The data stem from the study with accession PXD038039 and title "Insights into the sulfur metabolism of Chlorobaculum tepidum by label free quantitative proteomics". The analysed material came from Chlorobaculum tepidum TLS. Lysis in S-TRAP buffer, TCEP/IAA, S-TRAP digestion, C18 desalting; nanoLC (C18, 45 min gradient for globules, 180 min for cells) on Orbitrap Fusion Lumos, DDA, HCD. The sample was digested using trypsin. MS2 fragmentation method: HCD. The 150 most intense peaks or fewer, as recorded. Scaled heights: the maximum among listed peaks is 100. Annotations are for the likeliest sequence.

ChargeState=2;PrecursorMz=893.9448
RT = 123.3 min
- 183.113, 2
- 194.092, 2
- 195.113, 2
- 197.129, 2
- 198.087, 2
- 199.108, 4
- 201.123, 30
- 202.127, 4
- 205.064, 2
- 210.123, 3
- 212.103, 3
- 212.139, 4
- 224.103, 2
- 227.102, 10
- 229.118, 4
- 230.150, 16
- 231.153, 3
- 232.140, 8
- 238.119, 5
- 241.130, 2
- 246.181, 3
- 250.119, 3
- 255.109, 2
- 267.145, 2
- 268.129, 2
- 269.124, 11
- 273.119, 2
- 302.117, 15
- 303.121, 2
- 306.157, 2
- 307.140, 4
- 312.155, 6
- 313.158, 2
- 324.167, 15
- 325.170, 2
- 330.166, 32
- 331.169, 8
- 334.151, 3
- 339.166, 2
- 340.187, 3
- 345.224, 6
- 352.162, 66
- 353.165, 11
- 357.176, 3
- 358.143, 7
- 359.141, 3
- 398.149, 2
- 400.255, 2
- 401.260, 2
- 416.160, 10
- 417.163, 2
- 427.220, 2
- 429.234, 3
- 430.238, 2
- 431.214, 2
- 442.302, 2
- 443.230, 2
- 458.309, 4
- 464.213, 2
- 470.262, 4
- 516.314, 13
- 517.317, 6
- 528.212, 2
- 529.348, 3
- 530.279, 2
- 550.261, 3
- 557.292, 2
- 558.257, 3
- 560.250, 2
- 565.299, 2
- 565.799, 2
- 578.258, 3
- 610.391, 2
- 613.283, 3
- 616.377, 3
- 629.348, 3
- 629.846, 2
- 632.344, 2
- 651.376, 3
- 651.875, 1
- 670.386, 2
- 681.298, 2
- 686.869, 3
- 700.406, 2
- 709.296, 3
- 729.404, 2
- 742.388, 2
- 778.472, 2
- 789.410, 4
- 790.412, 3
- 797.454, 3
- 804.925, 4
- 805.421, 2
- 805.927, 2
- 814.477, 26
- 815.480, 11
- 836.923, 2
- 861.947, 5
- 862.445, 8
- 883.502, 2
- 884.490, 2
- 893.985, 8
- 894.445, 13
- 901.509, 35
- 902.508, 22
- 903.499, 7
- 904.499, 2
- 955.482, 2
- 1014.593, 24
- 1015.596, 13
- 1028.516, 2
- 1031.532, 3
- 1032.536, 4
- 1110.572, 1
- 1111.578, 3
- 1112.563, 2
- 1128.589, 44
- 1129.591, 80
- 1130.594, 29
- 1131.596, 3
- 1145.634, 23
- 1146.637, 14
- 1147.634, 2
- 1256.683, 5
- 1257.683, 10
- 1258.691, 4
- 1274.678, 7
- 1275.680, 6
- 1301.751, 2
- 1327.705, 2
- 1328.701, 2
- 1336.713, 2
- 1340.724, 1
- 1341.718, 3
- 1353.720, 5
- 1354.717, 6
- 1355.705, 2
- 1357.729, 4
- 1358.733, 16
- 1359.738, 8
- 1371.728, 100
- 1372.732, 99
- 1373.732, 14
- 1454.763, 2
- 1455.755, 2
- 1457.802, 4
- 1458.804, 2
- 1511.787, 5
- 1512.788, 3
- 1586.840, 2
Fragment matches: 232.14 y2, 345.22 y3, 458.31 y4, 529.35 y5, 616.38 y6, 814.48 y8, 901.51 y9, 1014.59 y10, 1145.63 y11, 1274.68 y12, 1371.73 y13, 836.92 y16^2, 212.10 b3, 269.12 b4, 416.16 b5, 797.45 y8-NH3, 883.50 y9-H2O, 884.49 y9-NH3, 1353.72 y13-H2O, 1454.76 y14-CH4SO, 1511.79 y15-CH4SO, 804.93 y16-CH4SO^2, 194.09 b3-H2O, 352.16 b5-CH4SO, 398.15 b5-H2O, 578.26 b7-CH4SO, 709.30 b8-CH4SO, 241.13 a4, 861.95 parent-CH4SO^2, 183.11 internal LS-H2O, 199.11 internal PT, 201.12 internal LS, 205.06 internal GM[Oxidation], 227.10 internal PE, 302.12 internal PGM[Oxidation], 357.18 internal PTSA, 358.14 internal PEM, 359.14 internal GPGM[Oxidation], 470.26 internal PTSAI, 528.21 internal PGM[Oxidation]PE, 558.26 internal PEMLS, 202.13 internal LS 13C, 303.12 internal PGM[Oxidation] 13C, 353.17 b5-CH4SO 13C, 417.16 b5 13C, 805.42 y16-CH4SO^2 13C, 805.93 y16-CH4SO^2 13C2, 815.48 y8 13C, 862.45 parent-CH4SO^2 13C, 902.51 y9 13C, 1015.60 y10 13C, 1146.64 y11 13C, 1147.63 y11 13C2, 1275.68 y12 13C, 1354.72 y13-H2O 13C, 1372.73 y13 13C, 1373.73 y13 13C2, 1455.76 y14-CH4SO 13C, 1512.79 y15-CH4SO 13C
Hits:
* GGPGM[Oxidation]PEMLSPTSAIIGR, probability 0.99
Chemical formula: C75H127N21O25S2 | Monoisotopic mass: 1785.8753 Da | Backbone bonds with an ion: 14 of 17 | Taxon: Chlorobaculum tepidum | Order taken from the database: P11-T12, G17-R18